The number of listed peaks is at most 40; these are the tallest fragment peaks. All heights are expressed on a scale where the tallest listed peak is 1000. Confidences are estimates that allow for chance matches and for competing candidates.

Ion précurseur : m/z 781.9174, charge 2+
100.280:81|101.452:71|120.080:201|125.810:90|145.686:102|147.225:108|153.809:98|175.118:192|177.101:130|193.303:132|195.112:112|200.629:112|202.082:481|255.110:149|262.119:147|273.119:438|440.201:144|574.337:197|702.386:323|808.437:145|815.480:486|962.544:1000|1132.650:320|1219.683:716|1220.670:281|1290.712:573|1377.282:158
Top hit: NSAASGLFIQAIQSR (prob. 99%)
PTMs: none
Precursor error: -0.6 ppm
Intensity explained: 73%
Bonds covered: 9 of 14
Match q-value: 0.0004
Observed mass: 1561.820 Da
Peaks accounted for: {"y1": 175.118, "y5": 574.337, "y6": 702.386, "y7": 815.480, "y8": 962.544, "y10": 1132.650, "y11": 1219.683, "y12": 1290.712, "b2": 202.082, "b3": 273.119, "b3-H2O": 255.110, "immonium F": 120.080}

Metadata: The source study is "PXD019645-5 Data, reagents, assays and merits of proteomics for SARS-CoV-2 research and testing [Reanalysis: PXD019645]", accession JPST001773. For digestion, trypsin was used. Mass spectrometer: Orbitrap Fusion Lumos.